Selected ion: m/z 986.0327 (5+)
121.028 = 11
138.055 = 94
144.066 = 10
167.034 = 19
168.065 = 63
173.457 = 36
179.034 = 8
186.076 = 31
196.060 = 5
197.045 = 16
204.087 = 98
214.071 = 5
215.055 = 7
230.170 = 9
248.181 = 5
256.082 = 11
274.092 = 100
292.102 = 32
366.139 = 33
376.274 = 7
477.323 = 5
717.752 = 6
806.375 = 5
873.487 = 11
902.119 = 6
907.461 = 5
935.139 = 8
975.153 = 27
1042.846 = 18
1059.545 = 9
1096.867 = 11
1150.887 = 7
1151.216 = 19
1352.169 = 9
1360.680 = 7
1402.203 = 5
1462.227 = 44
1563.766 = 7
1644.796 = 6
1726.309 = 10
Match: (+229.16)-N(+2204.77)GSDC(+57.02)PDK(+229.16)FC(+57.02)LFQSETK(+229.16) as its M+1 isotope
Match confidence: 0.90
Chemical formula: C193[13C]12H325N32[15N]3O98S2
Theoretical neutral mass: 4924.1279 Da
Explained intensity: 79%
Backbone bonds with an ion: 4 of 16
Source protein: Lactotransferrin (LTF, P02788)
Organism: Homo sapiens
Residues whose order the peaks leave open: N1-D4, C5-D7, K8-E15
Ion assignments: 274.092 -> NeuAc-H2O oxonium, 204.087 -> HexNAc oxonium, 138.055 -> HexNAc fragment oxonium, 168.065 -> HexNAc-2H2O oxonium, 1462.227 -> Y1++, 366.139 -> HexHexNAc oxonium, 292.102 -> NeuAc oxonium, 186.076 -> HexNAc-H2O oxonium, 975.153 -> Y1+++, 1151.216 -> Y4+++ iso1, 1042.846 -> Y2+++, 1096.867 -> Y3+++, 873.487 -> y10++, 144.066 -> HexNAc fragment oxonium, 230.170 -> tag ion, 1059.545 -> y13++, 1150.887 -> Y4+++, 1563.766 -> Y2++, 1360.680 -> Y0++, 376.274 -> y1, 1644.796 -> Y3++, 477.323 -> y2, 907.461 -> Y0+++

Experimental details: The specimen is from Homo sapiens. Recorded for this sample: material: sperm from semen; clinical group: normal. Enzyme used for proteolysis: trypsin. Setup: Orbitrap Fusion, HCD.